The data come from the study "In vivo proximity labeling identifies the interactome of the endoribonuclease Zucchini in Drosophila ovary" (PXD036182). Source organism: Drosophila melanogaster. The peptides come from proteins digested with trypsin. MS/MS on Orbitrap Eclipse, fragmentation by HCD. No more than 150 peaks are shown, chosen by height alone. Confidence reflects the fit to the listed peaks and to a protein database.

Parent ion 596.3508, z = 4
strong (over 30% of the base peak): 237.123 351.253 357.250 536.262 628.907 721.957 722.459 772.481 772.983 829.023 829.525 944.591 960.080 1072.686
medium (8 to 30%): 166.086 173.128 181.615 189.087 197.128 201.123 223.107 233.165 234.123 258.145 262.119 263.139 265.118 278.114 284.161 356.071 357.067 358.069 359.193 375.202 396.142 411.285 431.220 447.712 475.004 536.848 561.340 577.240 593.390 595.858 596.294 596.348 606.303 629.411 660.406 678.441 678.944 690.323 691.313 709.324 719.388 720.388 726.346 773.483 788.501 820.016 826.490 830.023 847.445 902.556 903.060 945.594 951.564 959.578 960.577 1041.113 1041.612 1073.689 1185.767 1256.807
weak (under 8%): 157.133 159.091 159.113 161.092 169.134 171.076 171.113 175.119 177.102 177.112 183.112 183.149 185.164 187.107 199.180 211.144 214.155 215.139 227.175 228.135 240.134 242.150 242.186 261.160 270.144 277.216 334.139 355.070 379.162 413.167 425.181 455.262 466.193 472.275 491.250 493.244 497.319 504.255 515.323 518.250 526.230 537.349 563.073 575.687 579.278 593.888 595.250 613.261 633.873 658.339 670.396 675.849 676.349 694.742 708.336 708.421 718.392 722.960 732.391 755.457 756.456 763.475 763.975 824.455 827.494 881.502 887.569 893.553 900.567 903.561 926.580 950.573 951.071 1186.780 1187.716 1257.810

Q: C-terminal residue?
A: K (lysine).

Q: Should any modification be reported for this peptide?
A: No.

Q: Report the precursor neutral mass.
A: It comes to 2381.374 Da, via (m/z − 1.00728) × 4.

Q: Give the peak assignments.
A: y3 at 357.250, y5 at 561.340, y6 at 660.406, y7 at 788.501, y8 at 887.569, y9 at 944.591, y10 at 1072.686, y10(2+) at 536.848, y11 at 1185.767, y11(2+) at 593.390, y12 at 1256.807, y12(2+) at 628.907, y13(2+) at 678.441, y14(2+) at 721.957, y15(2+) at 772.481, y15(3+) at 515.323, y16(2+) at 829.023, y17(2+) at 902.556, y18(2+) at 959.578, y19(2+) at 1041.113, b2 at 201.123, b5 at 579.278, b6 at 726.346, y2-H2O at 242.186, y15-H2O(2+) at 763.475, y15-NH3(2+) at 763.975, y16-H2O(2+) at 820.016, y17-H2O(2+) at 893.553, y18-H2O(2+) at 950.573, b2-H2O at 183.112, b3-H2O at 284.161, b6-H2O at 708.336, b6-NH3 at 709.324, a2 at 173.128, p(4+) at 596.348, int. SV-CO at 159.113, int. ST-CO at 161.092, int. ST-H2O at 171.076, int. VA at 171.113, int. PL-CO at 183.149, int. SV at 187.107, int. ST at 189.087, int. LT-H2O at 197.128, int. PL at 211.144, int. LT at 215.139, int. FL-CO at 233.165, int. NF-CO at 234.123, int. TY-CO at 237.123, int. SVA-H2O at 240.134, int. SVA at 258.145, int. FL at 261.160, int. NF at 262.119, int. TY at 265.118, int. YN at 278.114, int. TSVA at 359.193, int. NFL at 375.202, int. TYN at 379.162, int. YNF at 425.181, int. STYN at 466.193, int. TYNF at 526.230, y10(2+)+i at 537.349, y11(2+)+i at 593.888, y12(2+)+i at 629.411, y13(2+)+i at 678.944, y14(2+)+i at 722.459, y14(2+)+2i at 722.960, y15(2+)+i at 772.983, y15(2+)+2i at 773.483, y16(2+)+i at 829.525, y16(2+)+2i at 830.023, y17(2+)+i at 903.060, y17(2+)+2i at 903.561, y9+i at 945.594, y18-H2O(2+)+i at 951.071, y18(2+)+i at 960.080, y18(2+)+2i at 960.577, y19(2+)+i at 1041.612, y10+i at 1073.689, y11+i at 1186.780, y12+i at 1257.810

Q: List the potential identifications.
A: LSTYNFLTSVAIKGVKVGFPLK
Posterior probability: 99%

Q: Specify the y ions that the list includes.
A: y3, y5, y6, y7, y8, y9, y10, y11, y12, y13, y14, y15, y16, y17, y18 and y19.